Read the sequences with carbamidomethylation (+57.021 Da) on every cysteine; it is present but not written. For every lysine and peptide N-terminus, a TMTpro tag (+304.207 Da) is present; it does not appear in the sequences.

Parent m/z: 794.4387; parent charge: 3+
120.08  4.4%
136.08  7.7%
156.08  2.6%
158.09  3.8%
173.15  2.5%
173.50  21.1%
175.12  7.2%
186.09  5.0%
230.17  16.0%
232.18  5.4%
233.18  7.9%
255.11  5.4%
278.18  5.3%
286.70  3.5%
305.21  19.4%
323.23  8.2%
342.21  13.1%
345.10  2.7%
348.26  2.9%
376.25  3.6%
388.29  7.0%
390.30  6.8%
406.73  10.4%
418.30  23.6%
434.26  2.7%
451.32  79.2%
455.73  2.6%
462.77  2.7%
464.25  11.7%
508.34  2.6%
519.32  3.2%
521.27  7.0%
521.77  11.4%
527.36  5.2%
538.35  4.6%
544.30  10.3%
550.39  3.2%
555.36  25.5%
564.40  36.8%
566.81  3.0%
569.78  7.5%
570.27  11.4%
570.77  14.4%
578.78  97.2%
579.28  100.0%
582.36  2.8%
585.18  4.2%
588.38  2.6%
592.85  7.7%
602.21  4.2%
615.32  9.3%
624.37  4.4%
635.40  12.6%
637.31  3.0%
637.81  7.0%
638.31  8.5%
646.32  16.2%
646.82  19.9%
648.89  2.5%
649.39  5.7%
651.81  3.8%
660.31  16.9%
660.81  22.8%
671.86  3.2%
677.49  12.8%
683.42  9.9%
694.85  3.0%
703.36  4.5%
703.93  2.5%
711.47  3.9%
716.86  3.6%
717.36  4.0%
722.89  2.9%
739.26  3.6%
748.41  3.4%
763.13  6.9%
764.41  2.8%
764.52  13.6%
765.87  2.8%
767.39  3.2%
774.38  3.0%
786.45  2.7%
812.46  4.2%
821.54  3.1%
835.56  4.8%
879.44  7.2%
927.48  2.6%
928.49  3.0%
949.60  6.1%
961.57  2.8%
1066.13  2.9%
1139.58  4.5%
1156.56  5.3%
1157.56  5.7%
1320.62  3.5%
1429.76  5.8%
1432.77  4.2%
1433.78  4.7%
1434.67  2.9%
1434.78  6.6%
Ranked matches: {"LHQEDNDYINASLIK": "confident"}
Elemental formula: C93[13C]14H171N23[15N]4O33
Matched intensity: 63%
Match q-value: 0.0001
Source protein: Tyrosine-protein phosphatase non-receptor type 1 (Ptpn1, P20417)
Order not fixed by the main ion series: none
Interpreted peaks:
136.08 Imm-Y
158.09 int. NA-CO
186.09 int. NA
278.18 b2 2+
305.21 whole tag
342.21 b3 2+
345.10 int. DND
390.30 a1
406.73 b4 2+
418.30 b1
451.32 y1
455.73 b5-NH3 2+
464.25 b5 2+
521.27 b6 2+
527.36 a2
555.36 b2
564.40 y2
569.78 b7-H2O 2+
570.27 b7-NH3 2+
570.77 b7-NH3 2+ M+1
578.78 b7 2+
579.28 b7 2+ M+1
660.31 b8 2+
660.81 b8 2+ M+1
677.49 y3
683.42 b3
716.86 b9 2+
717.36 b9 2+ M+1
764.52 y4
812.46 b4
835.56 y5
927.48 b5
928.49 b5 M+1
949.60 y6
1156.56 b7
1157.56 b7 M+1

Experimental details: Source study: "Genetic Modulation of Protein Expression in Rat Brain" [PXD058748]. This one is from Rattus norvegicus. Sample conditions: material: whole brain. The proteins had been digested by trypsin. Setup: Orbitrap Fusion, HCD.